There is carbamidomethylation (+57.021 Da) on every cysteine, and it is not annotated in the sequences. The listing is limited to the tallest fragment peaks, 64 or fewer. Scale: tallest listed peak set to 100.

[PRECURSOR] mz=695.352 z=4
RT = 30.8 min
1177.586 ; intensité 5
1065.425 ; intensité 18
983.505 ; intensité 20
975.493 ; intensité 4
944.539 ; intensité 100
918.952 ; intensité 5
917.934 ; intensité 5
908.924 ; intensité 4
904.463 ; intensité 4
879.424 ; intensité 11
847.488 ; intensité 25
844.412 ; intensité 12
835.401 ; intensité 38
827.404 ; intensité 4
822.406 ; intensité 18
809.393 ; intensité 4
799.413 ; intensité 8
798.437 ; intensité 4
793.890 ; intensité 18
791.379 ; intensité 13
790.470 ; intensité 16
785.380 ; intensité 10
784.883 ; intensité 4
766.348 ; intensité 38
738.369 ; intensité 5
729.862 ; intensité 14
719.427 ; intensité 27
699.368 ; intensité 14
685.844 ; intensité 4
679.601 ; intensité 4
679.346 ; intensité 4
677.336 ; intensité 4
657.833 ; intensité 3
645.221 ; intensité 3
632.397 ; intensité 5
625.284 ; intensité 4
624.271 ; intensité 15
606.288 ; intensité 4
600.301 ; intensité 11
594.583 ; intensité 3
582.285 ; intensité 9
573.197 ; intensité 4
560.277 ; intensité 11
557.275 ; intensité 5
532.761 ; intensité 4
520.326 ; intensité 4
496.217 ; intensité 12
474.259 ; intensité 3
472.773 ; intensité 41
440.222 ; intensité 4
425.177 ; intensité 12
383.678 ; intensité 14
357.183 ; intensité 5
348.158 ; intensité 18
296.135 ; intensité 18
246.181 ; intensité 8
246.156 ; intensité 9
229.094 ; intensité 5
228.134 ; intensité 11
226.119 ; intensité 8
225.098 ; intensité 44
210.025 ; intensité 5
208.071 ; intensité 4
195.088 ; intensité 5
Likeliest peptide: SHAEAQAAINALHGSQTM(ox)PGASSSLVVK
Assignment confidence: very high, 99%
Molecular formula: C116H192N36O41S | Cleavages seen: 20 of 27 | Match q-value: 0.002 | Source protein: CUGBP Elav-like family member 4 (CELF4, Q9BZC1) | Location: 201-228 | Taxon: Homo sapiens | Neutral mass: 2777.379 Da | Order not shown by the fragments: S1-H2, N10-A11, G14-S15, S23-V26, V27-K28
Annotation:
1177.586 ; intensité 5 = b12
1065.425 ; intensité 18 = ?
983.505 ; intensité 20 = ?
975.493 ; intensité 4 = ?
944.539 ; intensité 100 = y10
918.952 ; intensité 5 = ?
917.934 ; intensité 5 = b18 2+
908.924 ; intensité 4 = b18-H2O 2+
904.463 ; intensité 4 = ?
879.424 ; intensité 11 = b9
847.488 ; intensité 25 = y9
844.412 ; intensité 12 = b17 2+
835.401 ; intensité 38 = b17-H2O 2+
827.404 ; intensité 4 = ?
822.406 ; intensité 18 = ?
809.393 ; intensité 4 = ?
799.413 ; intensité 8 = ?
798.437 ; intensité 4 = ?
793.890 ; intensité 18 = b16 2+
791.379 ; intensité 13 = ?
790.470 ; intensité 16 = y8
785.380 ; intensité 10 = b16-NH3 2+
784.883 ; intensité 4 = b16-H2O 2+
766.348 ; intensité 38 = b8
738.369 ; intensité 5 = ?
729.862 ; intensité 14 = b15 2+
719.427 ; intensité 27 = y7
699.368 ; intensité 14 = ?
685.844 ; intensité 4 = ?
679.601 ; intensité 4 = ?
679.346 ; intensité 4 = ?
677.336 ; intensité 4 = b14-H2O 2+
657.833 ; intensité 3 = b13 2+
645.221 ; intensité 3 = ?
632.397 ; intensité 5 = y6
625.284 ; intensité 4 = ?
624.271 ; intensité 15 = b6
606.288 ; intensité 4 = ?
600.301 ; intensité 11 = ?
594.583 ; intensité 3 = ?
582.285 ; intensité 9 = ?
573.197 ; intensité 4 = ?
560.277 ; intensité 11 = ?
557.275 ; intensité 5 = ?
532.761 ; intensité 4 = b11 2+
520.326 ; intensité 4 = ?
496.217 ; intensité 12 = b5
474.259 ; intensité 3 = ?
472.773 ; intensité 41 = y10 2+
440.222 ; intensité 4 = b9 2+
425.177 ; intensité 12 = b4
383.678 ; intensité 14 = b8 2+
357.183 ; intensité 5 = ?
348.158 ; intensité 18 = b7 2+
296.135 ; intensité 18 = b3
246.181 ; intensité 8 = y2
246.156 ; intensité 9 = ?
229.094 ; intensité 5 = ?
228.134 ; intensité 11 = internal IN
226.119 ; intensité 8 = internal PGA
225.098 ; intensité 44 = b2
210.025 ; intensité 5 = ?
208.071 ; intensité 4 = ?
195.088 ; intensité 5 = internal HG

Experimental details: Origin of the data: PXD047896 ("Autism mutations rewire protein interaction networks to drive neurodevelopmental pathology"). Organism(s): Homo sapiens. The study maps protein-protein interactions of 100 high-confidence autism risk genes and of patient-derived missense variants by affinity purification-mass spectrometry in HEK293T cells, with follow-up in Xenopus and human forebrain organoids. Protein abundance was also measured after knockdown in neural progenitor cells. Digestion enzyme: trypsin. The spectra were recorded with HCD fragmentation.